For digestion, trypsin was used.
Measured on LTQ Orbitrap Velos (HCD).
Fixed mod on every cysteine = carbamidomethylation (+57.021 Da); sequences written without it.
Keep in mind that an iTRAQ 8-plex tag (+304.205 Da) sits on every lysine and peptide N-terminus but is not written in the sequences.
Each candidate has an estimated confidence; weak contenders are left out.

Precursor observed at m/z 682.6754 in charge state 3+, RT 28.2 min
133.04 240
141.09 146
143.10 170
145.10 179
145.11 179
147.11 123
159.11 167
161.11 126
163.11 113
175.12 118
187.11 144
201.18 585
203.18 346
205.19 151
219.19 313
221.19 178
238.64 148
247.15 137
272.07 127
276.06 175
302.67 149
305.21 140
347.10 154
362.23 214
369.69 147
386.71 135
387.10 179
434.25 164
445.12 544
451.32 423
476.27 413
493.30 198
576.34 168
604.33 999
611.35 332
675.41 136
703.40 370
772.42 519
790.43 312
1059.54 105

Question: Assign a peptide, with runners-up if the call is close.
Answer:
1. GNQVSVECDAACK	99%

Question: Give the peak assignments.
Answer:
133.04	immonium C(cam)
305.21	cleaved tag
347.10	int(CDA)
362.23	b1
451.32	y1
476.27	b2
576.34	a3
604.33	b3
611.35	y2
675.41	a4
703.40	b4
772.42	b5-H2O
790.43	b5

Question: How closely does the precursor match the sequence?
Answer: The theoretical m/z is 682.6783, which gives an error of -4.3 ppm.

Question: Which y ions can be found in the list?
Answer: y1 and y2.